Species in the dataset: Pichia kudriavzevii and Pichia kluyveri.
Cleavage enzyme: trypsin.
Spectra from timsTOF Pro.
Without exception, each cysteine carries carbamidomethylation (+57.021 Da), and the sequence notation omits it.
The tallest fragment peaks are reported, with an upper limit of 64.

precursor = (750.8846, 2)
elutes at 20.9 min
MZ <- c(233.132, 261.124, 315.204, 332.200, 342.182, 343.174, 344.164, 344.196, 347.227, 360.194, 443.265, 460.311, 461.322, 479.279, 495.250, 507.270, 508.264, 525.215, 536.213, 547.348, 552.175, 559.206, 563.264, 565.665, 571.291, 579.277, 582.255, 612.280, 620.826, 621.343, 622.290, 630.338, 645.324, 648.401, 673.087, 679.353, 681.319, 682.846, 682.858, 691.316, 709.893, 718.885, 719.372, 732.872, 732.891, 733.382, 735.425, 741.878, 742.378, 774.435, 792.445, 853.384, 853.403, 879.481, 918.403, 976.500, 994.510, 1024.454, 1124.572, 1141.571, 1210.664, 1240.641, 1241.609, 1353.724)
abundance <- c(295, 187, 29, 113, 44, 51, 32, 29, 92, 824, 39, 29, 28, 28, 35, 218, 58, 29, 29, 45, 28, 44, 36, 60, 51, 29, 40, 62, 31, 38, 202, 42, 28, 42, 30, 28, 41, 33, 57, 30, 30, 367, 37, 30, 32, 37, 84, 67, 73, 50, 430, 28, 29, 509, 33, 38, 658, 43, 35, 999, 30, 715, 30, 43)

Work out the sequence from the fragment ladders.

A neutral mass of 1499.755 Da follows from the precursor at m/z 750.8846 with charge 2+.

y series read C-terminus first; origin at water plus a proton (19.018):
y 347.227: +328.209 = an unread stretch
y 460.311: +113.084 = L/I
y 547.348: +87.037 = S
y 648.401: +101.053 = T
y 735.425: +87.024 = S
y 792.445: +57.020 = G
y 879.481: +87.036 = S
y 994.510: +115.029 = D
y 1141.571: +147.061 = F
y 1240.641: +99.070 = V
y 1353.724: +113.083 = L/I
Interval from the last y ion to the full peptide (MH+): 147.04 = M(+15.99)

The b-ion series, read from the N-terminus, with a start of 1.007 (one proton):
b2 261.124: +260.117 = possibly L/I + M(+15.99), or P + Y
b3 360.194: +99.070 = V
b4 507.270: +147.076 = F
b5 622.290: +115.020 = D
b 853.384: +231.094 = an unread stretch

What the steps support is M[Oxidation]LVFDSGSTSL[328.209]; they leave the rest open. Each L may be isoleucine.

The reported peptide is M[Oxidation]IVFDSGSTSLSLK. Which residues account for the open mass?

328.209: SLK, 328.211 by calculation
Peptide mass: 1499.754 Da (calculated).

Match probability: 0.99
Peak labels: y3 (347.227), y4 (460.311), y5 (547.348), y6 (648.401), y7 (735.425), y8 (792.445), y9 (879.481), y10 (994.510), y11 (1141.571), y11^2 (571.291), y12 (1240.641), y12^2 (620.826), y13 (1353.724), b2 (261.124), b3 (360.194), b4 (507.270), b5 (622.290), b8 (853.384), y8-H2O (774.435), y10-H2O (976.500), b3-H2O (342.182), b4-CH4SO (443.265), b6-CH4SO (645.324), b6-H2O (691.316), a2 (233.132), a3 (332.200), parent-CH4SO^2 (718.885), parent-H2O^2 (741.878), parent-NH3^2 (742.378)